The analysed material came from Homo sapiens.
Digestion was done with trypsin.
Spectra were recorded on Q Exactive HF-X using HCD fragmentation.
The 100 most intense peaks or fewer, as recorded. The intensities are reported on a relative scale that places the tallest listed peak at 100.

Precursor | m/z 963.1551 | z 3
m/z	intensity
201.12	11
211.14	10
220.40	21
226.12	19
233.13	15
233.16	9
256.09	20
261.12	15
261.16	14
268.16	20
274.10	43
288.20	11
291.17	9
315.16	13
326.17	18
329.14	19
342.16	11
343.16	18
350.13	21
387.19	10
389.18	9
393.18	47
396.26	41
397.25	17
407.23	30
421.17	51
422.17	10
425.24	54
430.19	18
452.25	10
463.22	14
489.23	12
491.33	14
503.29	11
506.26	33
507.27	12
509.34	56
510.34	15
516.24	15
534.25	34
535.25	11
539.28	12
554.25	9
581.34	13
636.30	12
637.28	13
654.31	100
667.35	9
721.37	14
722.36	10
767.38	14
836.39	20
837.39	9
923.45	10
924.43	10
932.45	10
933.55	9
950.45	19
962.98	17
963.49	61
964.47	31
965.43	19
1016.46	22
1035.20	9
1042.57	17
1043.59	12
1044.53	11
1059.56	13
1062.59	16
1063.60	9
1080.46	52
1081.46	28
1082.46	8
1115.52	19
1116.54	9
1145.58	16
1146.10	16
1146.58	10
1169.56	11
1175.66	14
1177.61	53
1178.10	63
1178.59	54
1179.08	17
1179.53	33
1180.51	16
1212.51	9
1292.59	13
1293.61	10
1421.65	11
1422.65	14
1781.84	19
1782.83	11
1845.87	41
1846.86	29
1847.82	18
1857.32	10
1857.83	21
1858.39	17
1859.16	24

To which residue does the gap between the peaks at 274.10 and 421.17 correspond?
The interval measures 147.07 and matches phenylalanine (F), residue mass 147.07.

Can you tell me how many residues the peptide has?
Residues: 26.

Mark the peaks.
  256.09 b3-H2O
  268.16 int(PAV)
  274.10 b3
  288.20 y2
  329.14 int(QAE)
  350.13 int(SDF)
  393.18 a4
  396.26 int(PAVK)
  421.17 b4
  422.17 b4 M+1
  463.22 int(SDFL)
  503.29 y4
  506.26 a5
  507.27 a5 M+1
  509.34 int(PAVKI)
  516.24 b5-H2O
  534.25 b5
  535.25 b5 M+1
  721.37 y6
  836.39 y7
  837.39 y7 M+1
  923.45 y16^2
  965.43 y8
  1016.46 y9-CH4SO
  1042.57 b10
  1080.46 y9
  1081.46 y9 M+1
  1082.46 y9 M+2
  1177.61 y21^2
  1178.10 y21^2 M+1
  1179.53 y10
  1292.59 y11
  1421.65 y12
  1422.65 y12 M+1
  1845.87 y16
  1846.86 y16 M+1

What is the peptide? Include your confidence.
ASDFLPAVKIPQQAELVDEDAM(ox)SQIR, 0.99